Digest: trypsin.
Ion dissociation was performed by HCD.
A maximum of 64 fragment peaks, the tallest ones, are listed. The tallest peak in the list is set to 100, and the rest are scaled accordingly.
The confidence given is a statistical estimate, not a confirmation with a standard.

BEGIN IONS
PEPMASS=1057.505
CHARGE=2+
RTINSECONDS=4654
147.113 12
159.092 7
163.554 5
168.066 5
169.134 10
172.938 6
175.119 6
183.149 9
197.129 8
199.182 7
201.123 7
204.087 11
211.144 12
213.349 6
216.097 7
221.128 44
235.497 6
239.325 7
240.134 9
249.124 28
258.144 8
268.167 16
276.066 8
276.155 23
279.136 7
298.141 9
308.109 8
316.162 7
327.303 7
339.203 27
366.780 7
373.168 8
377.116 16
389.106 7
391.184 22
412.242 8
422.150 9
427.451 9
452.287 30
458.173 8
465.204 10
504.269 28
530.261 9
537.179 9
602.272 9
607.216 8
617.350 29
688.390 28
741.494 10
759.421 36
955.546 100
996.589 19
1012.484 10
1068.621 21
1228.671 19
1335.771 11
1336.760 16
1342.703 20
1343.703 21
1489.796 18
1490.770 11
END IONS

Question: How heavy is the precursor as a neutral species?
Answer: Multiplying (m/z − 1.00728) by 2 gives a neutral mass of 2112.995 Da.

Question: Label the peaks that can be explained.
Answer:
147.11 y1 +K
276.16 y2 +E
391.18 y3 +D
504.27 y4 +I
617.35 y5 +I
688.39 y6 +A
759.42 y7 +A
955.55 y9 +PV
1068.62 y10 +L
1228.67 y11 +C(+57.02)
1342.70 y12 +N
1489.80 y13 +F
249.12 b2 +TF
465.20 b4 +TD
258.14 y2-H2O
373.17 y3-H2O
607.22 b5-H2O
221.13 a2
169.13 int. PV-CO
183.15 int. LP-CO
197.13 int. PV
211.14 int. LP
268.17 int. PVA
276.07 int. DC(+57.02)
308.11 int. C(+57.02)F
339.20 int. PVAA
377.12 int. TDC(+57.02)
422.15 int. C(+57.02)FN
452.29 int. PVAAI
537.18 int. DC(+57.02)FN
1343.70 y12 13C

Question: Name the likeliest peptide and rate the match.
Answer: TFTDC(+57.02)FNC(+57.02)LPVAAIIDEK
Probability: 99%